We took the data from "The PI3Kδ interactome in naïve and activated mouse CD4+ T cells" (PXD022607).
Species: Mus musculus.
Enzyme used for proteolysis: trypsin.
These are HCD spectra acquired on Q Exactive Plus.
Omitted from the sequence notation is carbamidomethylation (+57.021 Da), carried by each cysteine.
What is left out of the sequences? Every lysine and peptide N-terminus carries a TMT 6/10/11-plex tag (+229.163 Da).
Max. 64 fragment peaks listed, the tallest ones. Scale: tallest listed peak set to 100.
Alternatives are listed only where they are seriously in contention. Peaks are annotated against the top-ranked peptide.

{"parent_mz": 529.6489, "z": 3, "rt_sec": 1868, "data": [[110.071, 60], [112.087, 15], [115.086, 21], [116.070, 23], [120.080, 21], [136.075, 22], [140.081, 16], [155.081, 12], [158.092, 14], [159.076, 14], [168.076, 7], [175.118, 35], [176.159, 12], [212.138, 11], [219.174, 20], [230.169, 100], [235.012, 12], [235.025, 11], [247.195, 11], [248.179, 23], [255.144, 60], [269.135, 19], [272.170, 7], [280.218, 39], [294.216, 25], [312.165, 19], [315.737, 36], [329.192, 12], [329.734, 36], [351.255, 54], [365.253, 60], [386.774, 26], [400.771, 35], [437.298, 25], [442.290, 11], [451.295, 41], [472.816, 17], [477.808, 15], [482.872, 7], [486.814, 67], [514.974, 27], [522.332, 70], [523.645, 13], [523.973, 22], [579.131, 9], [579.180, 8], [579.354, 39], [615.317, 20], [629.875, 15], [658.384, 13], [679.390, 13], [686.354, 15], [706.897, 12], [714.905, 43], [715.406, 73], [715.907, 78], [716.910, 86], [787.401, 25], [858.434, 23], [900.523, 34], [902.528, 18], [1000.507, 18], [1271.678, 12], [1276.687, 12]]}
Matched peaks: 230.17 = cleaved tag, 522.33 = b7 2+, 486.81 = b6 2+, 365.25 = b3 2+, 255.14 = y2-NH3, 451.30 = b5 2+, 579.35 = b8 2+, 329.73 = b2 2+, 175.12 = y1, 400.77 = b4 2+, 787.40 = y8, 294.22 = b1 2+, 858.43 = y9, 523.97 = parent-NH3 3+, 615.32 = y6, 312.17 = y3-NH3, 1000.51 = y11, 112.09 = imm. R-NH3, 686.35 = y7, 477.81 = b6-H2O 2+, 629.88 = b9 2+, 158.09 = y1-NH3, 159.08 = internal TG, 658.38 = b10 2+, 523.65 = parent-H2O 3+, 329.19 = y3, 155.08 = internal GP, 442.29 = b5-H2O 2+, 272.17 = y2
Best candidate: KAAATAANTGPR
Estimated probability: 0.99
Lower-ranked matches: none
Molecular formula: C62[13C]8H121N19[15N]2O20; Error: -3.6 ppm; Matched intensity: 48%; Backbone bonds with an ion: 11 of 11; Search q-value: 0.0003; Taxon: Mus musculus; Neutral mass: 1585.925 Da; Order not fixed by the main ion series: none